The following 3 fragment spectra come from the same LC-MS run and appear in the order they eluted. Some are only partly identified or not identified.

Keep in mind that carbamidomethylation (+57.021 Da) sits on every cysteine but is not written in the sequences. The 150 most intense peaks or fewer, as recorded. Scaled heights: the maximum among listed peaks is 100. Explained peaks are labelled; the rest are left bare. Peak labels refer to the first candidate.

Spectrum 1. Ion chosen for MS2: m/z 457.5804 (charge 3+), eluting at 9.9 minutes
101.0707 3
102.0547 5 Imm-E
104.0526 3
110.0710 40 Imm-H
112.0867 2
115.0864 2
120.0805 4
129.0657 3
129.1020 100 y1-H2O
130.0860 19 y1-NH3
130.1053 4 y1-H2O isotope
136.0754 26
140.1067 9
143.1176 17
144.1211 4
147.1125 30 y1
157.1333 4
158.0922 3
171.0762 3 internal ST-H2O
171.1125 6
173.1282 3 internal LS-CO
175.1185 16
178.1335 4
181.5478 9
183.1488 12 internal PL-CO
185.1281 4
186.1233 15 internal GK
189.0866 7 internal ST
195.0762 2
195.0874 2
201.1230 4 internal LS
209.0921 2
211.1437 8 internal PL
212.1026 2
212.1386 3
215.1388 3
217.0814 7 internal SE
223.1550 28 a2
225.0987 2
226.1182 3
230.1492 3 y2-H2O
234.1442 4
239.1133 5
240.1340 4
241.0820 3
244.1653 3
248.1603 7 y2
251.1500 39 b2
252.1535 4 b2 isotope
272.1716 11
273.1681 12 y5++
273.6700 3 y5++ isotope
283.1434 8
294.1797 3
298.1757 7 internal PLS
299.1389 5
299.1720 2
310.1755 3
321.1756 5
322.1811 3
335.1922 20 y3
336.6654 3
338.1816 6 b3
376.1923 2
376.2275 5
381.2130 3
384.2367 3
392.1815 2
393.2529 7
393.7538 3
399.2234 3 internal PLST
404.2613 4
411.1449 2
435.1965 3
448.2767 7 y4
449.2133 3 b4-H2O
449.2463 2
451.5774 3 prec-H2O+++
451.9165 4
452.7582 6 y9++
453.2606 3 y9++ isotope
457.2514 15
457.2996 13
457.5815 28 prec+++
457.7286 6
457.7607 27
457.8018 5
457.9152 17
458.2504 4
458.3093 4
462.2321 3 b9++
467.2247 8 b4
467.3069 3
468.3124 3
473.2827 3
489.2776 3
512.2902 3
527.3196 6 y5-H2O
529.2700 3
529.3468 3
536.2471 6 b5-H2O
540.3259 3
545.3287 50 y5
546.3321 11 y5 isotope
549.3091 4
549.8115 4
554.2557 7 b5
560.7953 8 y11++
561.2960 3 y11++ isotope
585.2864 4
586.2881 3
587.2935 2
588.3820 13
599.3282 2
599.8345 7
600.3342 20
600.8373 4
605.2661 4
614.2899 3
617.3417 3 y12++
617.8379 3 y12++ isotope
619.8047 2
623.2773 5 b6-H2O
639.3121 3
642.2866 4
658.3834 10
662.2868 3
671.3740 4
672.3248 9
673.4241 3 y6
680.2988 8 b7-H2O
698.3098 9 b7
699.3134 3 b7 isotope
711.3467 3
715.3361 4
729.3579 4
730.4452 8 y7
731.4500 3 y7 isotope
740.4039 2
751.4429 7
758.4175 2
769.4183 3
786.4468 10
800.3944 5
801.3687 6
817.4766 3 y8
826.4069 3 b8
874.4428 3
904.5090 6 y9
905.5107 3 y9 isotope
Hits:
- HLSESSGKPLSTK 0.99

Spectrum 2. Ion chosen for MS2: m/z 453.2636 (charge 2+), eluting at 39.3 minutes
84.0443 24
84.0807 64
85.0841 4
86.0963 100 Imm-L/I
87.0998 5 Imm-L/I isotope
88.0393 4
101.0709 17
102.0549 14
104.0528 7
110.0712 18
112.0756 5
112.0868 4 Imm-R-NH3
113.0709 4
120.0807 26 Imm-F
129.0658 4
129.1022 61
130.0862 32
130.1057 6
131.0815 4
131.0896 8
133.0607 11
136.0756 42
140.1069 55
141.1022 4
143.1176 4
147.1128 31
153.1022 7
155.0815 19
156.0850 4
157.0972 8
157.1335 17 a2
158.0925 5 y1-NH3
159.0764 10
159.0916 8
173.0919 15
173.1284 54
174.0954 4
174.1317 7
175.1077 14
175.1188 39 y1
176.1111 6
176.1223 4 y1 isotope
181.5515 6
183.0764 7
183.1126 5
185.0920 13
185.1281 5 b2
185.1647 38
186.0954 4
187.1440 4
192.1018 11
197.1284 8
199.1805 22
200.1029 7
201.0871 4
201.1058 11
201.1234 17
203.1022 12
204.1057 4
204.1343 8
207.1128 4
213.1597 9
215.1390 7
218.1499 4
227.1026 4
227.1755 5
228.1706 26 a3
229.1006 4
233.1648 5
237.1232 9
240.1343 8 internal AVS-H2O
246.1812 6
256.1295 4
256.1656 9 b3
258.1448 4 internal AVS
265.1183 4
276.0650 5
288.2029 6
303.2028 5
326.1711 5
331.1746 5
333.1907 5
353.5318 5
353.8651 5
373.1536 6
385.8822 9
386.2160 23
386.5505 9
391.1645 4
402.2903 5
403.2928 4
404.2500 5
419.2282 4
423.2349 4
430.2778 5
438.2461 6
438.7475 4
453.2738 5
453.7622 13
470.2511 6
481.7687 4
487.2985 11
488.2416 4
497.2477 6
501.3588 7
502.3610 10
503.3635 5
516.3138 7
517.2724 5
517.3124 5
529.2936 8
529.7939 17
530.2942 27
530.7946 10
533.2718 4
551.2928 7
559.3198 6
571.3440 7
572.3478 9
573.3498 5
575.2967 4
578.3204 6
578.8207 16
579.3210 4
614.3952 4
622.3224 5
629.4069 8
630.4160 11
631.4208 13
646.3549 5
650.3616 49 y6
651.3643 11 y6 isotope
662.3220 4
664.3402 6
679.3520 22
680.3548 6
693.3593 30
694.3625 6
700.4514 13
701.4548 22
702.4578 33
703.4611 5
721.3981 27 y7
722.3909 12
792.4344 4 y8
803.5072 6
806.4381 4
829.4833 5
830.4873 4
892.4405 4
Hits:
- LAAAFAVSR 0.45
- LAASFQLR 0.15
Another sequence also explains some of the peaks.

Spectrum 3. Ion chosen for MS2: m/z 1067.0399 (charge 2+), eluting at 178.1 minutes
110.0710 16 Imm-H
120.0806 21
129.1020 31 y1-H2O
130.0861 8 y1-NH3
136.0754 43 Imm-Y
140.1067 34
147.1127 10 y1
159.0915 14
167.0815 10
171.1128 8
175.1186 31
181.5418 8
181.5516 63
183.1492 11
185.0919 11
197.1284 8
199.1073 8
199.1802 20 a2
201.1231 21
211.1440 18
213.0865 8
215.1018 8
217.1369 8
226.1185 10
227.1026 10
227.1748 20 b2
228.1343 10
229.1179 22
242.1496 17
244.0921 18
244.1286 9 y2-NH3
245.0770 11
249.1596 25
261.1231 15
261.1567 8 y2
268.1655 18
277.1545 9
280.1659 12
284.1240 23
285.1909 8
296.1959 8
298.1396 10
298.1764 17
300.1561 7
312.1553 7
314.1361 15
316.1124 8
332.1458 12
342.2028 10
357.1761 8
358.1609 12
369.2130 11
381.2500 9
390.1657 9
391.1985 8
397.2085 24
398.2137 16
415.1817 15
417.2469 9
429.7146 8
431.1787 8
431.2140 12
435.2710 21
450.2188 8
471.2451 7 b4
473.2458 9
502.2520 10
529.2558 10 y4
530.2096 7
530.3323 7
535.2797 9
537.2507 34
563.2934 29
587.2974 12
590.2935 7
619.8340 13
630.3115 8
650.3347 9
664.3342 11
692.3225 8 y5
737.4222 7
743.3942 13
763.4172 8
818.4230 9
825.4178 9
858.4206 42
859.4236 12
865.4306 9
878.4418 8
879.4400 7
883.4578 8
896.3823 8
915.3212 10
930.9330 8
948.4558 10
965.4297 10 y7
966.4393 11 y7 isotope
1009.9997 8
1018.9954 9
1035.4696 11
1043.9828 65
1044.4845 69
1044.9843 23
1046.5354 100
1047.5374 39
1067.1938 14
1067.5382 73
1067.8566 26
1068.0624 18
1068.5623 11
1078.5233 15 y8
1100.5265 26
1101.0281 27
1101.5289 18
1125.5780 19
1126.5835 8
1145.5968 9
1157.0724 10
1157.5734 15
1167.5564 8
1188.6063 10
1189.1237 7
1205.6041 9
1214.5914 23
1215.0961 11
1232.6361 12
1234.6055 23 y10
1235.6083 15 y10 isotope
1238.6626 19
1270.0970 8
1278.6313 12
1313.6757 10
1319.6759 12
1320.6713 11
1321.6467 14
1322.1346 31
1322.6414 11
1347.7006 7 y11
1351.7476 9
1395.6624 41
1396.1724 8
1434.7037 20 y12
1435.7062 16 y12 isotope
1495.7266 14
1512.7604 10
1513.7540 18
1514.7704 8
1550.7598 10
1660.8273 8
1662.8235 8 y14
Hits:
- ILEDLDSLGVLICYMHNK 0.90

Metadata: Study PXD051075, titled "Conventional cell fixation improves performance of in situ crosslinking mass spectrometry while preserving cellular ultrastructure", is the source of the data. The study's record names Escherichia coli and Homo sapiens. Recorded for this sample: strain: A549; material: cells; treatment: 4% formaldehyde fixation; dose: 1 mM labeling reagent; time: 30 min labeling; medium: Ham's F-12K with 10% FBS. The digestion used trypsin. Which instrument and fragmentation? Orbitrap Eclipse and HCD.